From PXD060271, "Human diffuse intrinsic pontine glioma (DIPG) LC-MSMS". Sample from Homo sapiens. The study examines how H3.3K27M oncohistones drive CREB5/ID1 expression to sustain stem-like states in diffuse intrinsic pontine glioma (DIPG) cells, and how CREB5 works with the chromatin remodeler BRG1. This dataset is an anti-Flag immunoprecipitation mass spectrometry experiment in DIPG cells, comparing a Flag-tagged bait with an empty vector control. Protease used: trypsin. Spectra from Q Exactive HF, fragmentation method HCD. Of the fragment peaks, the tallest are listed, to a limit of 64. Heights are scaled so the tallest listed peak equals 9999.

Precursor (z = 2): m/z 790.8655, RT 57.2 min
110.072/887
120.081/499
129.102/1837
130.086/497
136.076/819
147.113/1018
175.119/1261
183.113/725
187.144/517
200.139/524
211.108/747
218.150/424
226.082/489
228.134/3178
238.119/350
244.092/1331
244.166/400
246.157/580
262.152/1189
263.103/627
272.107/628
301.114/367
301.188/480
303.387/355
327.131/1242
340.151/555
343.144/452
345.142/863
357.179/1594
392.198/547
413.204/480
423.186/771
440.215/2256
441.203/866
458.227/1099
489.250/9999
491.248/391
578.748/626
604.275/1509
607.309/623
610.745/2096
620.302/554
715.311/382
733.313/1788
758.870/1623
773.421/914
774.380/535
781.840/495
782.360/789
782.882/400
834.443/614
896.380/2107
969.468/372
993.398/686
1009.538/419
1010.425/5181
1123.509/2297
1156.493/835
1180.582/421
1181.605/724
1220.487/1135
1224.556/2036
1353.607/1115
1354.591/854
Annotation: y1 147.113; y2 218.150; y3 392.198; y4 489.250; y5 604.275; y6 733.313; y7 896.380; y8 1010.425; y9 1123.509; y10 1224.556; y11 1353.607; b2 228.134; b3 357.179; b4 458.227; y1-H2O 129.102; y1-NH3 130.086; y6-H2O 715.311; y8-NH3 993.398; b2-NH3 211.108; b3-NH3 340.151; b4-H2O 440.215; b4-NH3 441.203; a2 200.139; precursor-NH3^2+ 782.360; internal NE-H2O 226.082; internal NE 244.092; internal PC[Propionamide] 272.107; internal NET-H2O 327.131; internal PC[Propionamide]A 343.144; internal NET 345.142; immonium Y 136.076
Hits: {"INETINYEDPC[Propionamide]AK": "99%"}
Mods: propionamide on C11 | Formula: C67H105N17O25S | Calculated mass: 1579.7188 Da | Precursor mass error: -1.5 ppm | Share of listed intensity explained: 68% | Precursor neutral mass: 1579.716 Da